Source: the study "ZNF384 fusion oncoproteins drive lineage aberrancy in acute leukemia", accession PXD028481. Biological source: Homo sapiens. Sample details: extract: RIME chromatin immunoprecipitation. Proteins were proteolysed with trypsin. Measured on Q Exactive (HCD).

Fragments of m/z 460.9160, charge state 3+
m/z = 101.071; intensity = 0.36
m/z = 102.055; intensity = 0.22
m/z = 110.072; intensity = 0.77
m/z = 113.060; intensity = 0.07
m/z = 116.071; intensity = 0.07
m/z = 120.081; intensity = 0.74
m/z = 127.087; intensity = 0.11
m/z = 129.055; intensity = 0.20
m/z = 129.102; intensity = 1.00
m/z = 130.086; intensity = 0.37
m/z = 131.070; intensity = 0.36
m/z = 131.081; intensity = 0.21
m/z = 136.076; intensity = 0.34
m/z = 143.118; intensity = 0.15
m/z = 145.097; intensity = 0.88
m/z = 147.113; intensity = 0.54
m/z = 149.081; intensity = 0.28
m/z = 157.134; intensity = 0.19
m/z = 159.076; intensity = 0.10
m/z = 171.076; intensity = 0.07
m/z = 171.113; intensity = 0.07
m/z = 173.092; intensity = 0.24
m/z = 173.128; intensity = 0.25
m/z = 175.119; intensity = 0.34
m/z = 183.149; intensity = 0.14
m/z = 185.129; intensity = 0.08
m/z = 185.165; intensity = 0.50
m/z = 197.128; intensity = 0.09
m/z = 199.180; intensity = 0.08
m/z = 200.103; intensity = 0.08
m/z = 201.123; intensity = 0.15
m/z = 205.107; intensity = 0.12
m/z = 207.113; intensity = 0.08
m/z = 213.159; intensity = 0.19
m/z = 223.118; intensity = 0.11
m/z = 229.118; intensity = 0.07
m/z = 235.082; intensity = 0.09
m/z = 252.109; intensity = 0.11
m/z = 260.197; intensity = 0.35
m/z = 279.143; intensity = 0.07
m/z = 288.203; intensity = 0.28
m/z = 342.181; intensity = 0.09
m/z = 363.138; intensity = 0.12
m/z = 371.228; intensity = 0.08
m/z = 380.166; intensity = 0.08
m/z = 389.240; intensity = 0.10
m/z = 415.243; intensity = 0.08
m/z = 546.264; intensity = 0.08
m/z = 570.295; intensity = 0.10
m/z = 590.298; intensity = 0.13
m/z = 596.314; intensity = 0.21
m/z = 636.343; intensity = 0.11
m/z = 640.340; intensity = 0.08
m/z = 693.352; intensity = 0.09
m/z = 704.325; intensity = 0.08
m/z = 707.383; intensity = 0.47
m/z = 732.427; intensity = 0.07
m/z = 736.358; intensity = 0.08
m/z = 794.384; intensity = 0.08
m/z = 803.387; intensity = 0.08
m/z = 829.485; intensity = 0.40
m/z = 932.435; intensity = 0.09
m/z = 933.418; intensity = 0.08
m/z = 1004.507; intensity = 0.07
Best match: TAQNHPMLVELK
Confidence in the match: 99%
Modified residues: none; Elemental formula: C60H101N17O18S; Theoretical neutral mass: 1379.7231 Da; Precursor error: +2.2 ppm; Share of listed intensity explained: 45%; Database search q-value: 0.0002; Protein match: U6 snRNA-associated Sm-like protein LSm4 (LSM4, Q9Y4Z0); Location: 9-20; Taxon: Homo sapiens; Measured neutral mass: 1379.726 Da; Residues whose order the peaks leave open: Q3-H5, M7-V9
Assignments: 101.071 -> immonium Q, 102.055 -> immonium E, 110.072 -> immonium H, 129.102 -> y1-H2O, 130.086 -> y1-NH3, 145.097 -> a2, 147.113 -> y1, 173.092 -> b2, 260.197 -> y2, 342.181 -> internal-PML, 371.228 -> y3-H2O, 380.166 -> internal-QNH, 389.240 -> y3, 415.243 -> y7²⁺, 570.295 -> internal-PMLVE, 596.314 -> y10-NH3²⁺, 640.340 -> y11²⁺, 732.427 -> y6, 829.485 -> y7